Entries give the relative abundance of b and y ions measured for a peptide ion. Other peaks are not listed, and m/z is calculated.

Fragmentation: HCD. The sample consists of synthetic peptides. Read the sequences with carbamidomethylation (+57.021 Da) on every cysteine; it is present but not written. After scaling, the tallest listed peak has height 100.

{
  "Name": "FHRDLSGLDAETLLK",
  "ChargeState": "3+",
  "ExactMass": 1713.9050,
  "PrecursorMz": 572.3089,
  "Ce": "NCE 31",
  "peak_list": [[147.113, 33, "y1"], [187.144, 2, "y3²⁺"], [260.197, 25, "y2"], [278.635, 19, "b4²⁺"], [285.135, 16, "b2"], [335.177, 23, "b5²⁺"], [337.708, 1, "y6²⁺"], [373.281, 8, "y3"], [378.693, 30, "b6²⁺"], [395.221, 2, "y7²⁺"], [407.204, 47, "b7²⁺"], [441.236, 5, "b3"], [451.763, 4, "y8²⁺"], [463.746, 36, "b8²⁺"], [474.329, 23, "y4"], [521.259, 52, "b9²⁺"], [556.263, 12, "b4"], [556.778, 20, "b10²⁺"], [603.371, 24, "y5"], [621.299, 19, "b11²⁺"], [669.347, 13, "b5"], [671.823, 22, "b12²⁺"], [674.408, 43, "y6"], [715.896, 25, "y13²⁺"], [728.365, 6, "b13²⁺"], [756.379, 10, "b6"], [784.426, 19, "y14²⁺"], [789.435, 100, "y7"], [813.400, 61, "b7"], [902.519, 7, "y8"], [926.484, 13, "b8"], [959.541, 16, "y9"], [1041.511, 8, "b9"], [1046.573, 7, "y10"], [1112.548, 2, "b10"]]
}

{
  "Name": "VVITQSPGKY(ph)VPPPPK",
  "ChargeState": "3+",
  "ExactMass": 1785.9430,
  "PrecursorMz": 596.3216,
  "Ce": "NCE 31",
  "peak_list": [[147.113, 2, "y1"], [199.144, 41, "b2"], [244.166, 7, "y2"], [268.166, 4, "y5²⁺"], [312.228, 3, "b3"], [341.218, 31, "y3"], [413.276, 1, "b4"], [438.271, 20, "y4"], [531.773, 1, "y9²⁺"], [535.324, 48, "y5"], [577.286, 3, "b10²⁺"], [580.299, 24, "y10²⁺"], [623.815, 17, "y11²⁺"], [634.392, 1, "y6"], [687.844, 2, "y12²⁺"], [738.368, 43, "y13²⁺"], [794.910, 100, "y14²⁺"], [844.445, 14, "y15²⁺"], [877.422, 2, "y7"], [1062.538, 3, "y9"], [1153.565, 7, "b10"], [1159.591, 12, "y10"], [1246.623, 4, "y11"]]
}

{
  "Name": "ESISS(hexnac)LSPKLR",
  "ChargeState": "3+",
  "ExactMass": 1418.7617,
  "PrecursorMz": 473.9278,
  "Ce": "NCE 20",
  "peak_list": [[175.119, 7, "y1"], [217.082, 31, "b2"], [300.695, 5, "y5²⁺"], [330.166, 6, "b3"], [357.237, 10, "y6²⁺"], [417.198, 5, "b4"], [502.293, 21, "y7²⁺"], [513.351, 35, "y4"], [545.809, 94, "y8²⁺"], [602.351, 100, "y9²⁺"], [645.867, 31, "y10²⁺"], [713.467, 19, "y6"]]
}

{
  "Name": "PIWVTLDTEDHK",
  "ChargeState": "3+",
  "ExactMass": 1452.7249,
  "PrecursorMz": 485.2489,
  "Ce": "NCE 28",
  "peak_list": [[142.589, 1, "y2²⁺"], [147.113, 5, "y1"], [211.144, 35, "b2"], [284.172, 39, "y2"], [315.148, 27, "y5²⁺"], [372.662, 20, "y6²⁺"], [397.223, 38, "b3"], [399.199, 13, "y3"], [429.204, 11, "y7²⁺"], [479.727, 14, "y8²⁺"], [496.292, 44, "b4"], [528.241, 21, "y4"], [529.262, 12, "y9²⁺"], [597.340, 48, "b5"], [622.301, 36, "y10²⁺"], [629.289, 60, "y5"], [678.843, 9, "y11²⁺"], [710.424, 3, "b6"], [744.316, 100, "y6"], [825.451, 8, "b7"], [857.400, 32, "y7"], [958.448, 57, "y8"], [1057.516, 16, "y9"]]
}

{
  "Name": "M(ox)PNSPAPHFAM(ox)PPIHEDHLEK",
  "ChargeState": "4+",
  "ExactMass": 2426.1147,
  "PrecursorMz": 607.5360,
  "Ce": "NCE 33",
  "peak_list": [[147.113, 36, "y1"], [245.095, 12, "b2"], [276.155, 18, "y2"], [389.239, 8, "y3"], [424.690, 8, "b8²⁺"], [454.217, 16, "y7²⁺"], [526.298, 20, "y4"], [533.742, 8, "b10²⁺"], [559.285, 3, "y9²⁺"], [572.944, 18, "y14³⁺"], [605.294, 35, "y15³⁺"], [607.812, 100, "y10²⁺"], [614.260, 13, "b6"], [628.974, 8, "y16³⁺"], [641.325, 8, "y5"], [661.324, 21, "y17³⁺"], [681.330, 10, "y11²⁺"], [690.335, 20, "y18³⁺"], [716.848, 9, "y12²⁺"], [728.349, 9, "y19³⁺"], [760.700, 4, "y20³⁺"], [770.368, 18, "y6"], [790.382, 21, "y13²⁺"], [829.384, 17, "b15²⁺"], [858.912, 10, "y14²⁺"], [907.427, 31, "y7"], [991.483, 8, "y17²⁺"], [1117.564, 10, "y9"], [1214.616, 21, "y10"]]
}

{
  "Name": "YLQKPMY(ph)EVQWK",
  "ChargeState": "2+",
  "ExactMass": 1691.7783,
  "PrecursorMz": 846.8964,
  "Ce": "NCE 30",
  "peak_list": [[147.113, 10, "y1"], [277.155, 24, "b2"], [333.192, 31, "y2"], [405.213, 28, "b3"], [461.251, 10, "y3"], [533.308, 5, "b4"], [560.319, 8, "y4"], [567.240, 4, "b8²⁺"], [580.746, 14, "y8²⁺"], [616.775, 1, "b9²⁺"], [630.361, 1, "b5"], [644.793, 14, "y9²⁺"], [680.804, 1, "b10²⁺"], [689.362, 5, "y5"], [708.823, 1, "y10²⁺"], [761.401, 2, "b6"], [765.365, 5, "y11²⁺"], [773.844, 1, "b11²⁺"], [932.391, 5, "y6"], [1004.431, 2, "b7"], [1063.432, 4, "y7"], [1133.474, 6, "b8"], [1160.485, 100, "y8"], [1232.542, 5, "b9"], [1288.580, 12, "y9"], [1360.601, 7, "b10"]]
}

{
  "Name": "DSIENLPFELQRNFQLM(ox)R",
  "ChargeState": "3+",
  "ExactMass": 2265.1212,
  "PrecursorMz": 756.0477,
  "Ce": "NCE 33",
  "peak_list": [[175.119, 51, "y1"], [203.066, 13, "b2"], [316.150, 11, "b3"], [445.193, 5, "b4"], [559.236, 7, "b5"], [611.330, 4, "y9²⁺"], [672.320, 12, "b6"], [675.851, 8, "y10²⁺"], [749.385, 12, "y11²⁺"], [797.912, 100, "y12²⁺"], [854.454, 16, "y13²⁺"], [911.475, 39, "y14²⁺"], [975.996, 29, "y15²⁺"], [1032.538, 5, "y16²⁺"]]
}

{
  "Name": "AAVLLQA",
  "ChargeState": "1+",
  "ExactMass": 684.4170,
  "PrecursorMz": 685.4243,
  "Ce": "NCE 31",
  "peak_list": [[143.081, 4, "b2"], [218.114, 17, "y2"], [242.150, 100, "b3"], [331.198, 11, "y3"], [355.234, 70, "b4"], [444.282, 1, "y4"], [468.318, 14, "b5"], [596.377, 2, "b6"]]
}

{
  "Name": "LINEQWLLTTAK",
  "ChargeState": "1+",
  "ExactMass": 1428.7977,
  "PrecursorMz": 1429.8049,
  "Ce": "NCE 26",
  "peak_list": [[420.245, 28, "y4"], [533.329, 36, "y5"], [598.320, 35, "b5"], [646.413, 49, "y6"], [784.399, 93, "b6"], [832.493, 49, "y7"], [897.483, 100, "b7"], [1010.567, 55, "b8"], [1089.594, 24, "y9"], [1111.615, 30, "b9"]]
}

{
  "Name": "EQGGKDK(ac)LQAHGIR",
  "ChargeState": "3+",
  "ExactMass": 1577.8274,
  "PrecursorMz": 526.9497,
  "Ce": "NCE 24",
  "peak_list": [[175.119, 3, "y1"], [241.645, 6, "y4²⁺"], [258.108, 11, "b2"], [277.164, 4, "y5²⁺"], [341.193, 3, "y6²⁺"], [345.224, 7, "y3"], [397.735, 2, "y7²⁺"], [482.283, 13, "y4"], [482.788, 10, "y8²⁺"], [513.764, 3, "b9²⁺"], [540.301, 14, "y9²⁺"], [553.320, 16, "y5"], [604.349, 3, "y10²⁺"], [615.273, 2, "b6"], [617.812, 2, "b11²⁺"], [632.860, 8, "y11²⁺"], [646.323, 1, "b12²⁺"], [661.370, 100, "y12²⁺"], [681.379, 10, "y6"], [702.865, 3, "b13²⁺"], [794.463, 1, "y7"]]
}

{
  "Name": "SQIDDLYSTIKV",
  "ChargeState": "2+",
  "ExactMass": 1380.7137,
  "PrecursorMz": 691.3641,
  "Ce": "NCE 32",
  "peak_list": [[216.098, 100, "b2"], [246.181, 24, "y2"], [329.182, 6, "b3"], [359.265, 4, "y3"], [444.209, 2, "b4"], [460.313, 6, "y4"], [547.345, 13, "y5"], [559.236, 2, "b5"], [672.320, 2, "b6"], [710.408, 12, "y6"], [823.492, 7, "y7"], [835.383, 1, "b7"], [938.519, 9, "y8"], [1053.546, 25, "y9"], [1166.630, 25, "y10"]]
}

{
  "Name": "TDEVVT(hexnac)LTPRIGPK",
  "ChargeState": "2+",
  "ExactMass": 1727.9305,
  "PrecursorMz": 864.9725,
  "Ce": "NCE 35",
  "peak_list": [[217.082, 46, "b2"], [346.124, 100, "b3"], [445.193, 45, "b4"], [667.425, 56, "y6"], [768.473, 47, "y7"], [881.557, 34, "y8"]]
}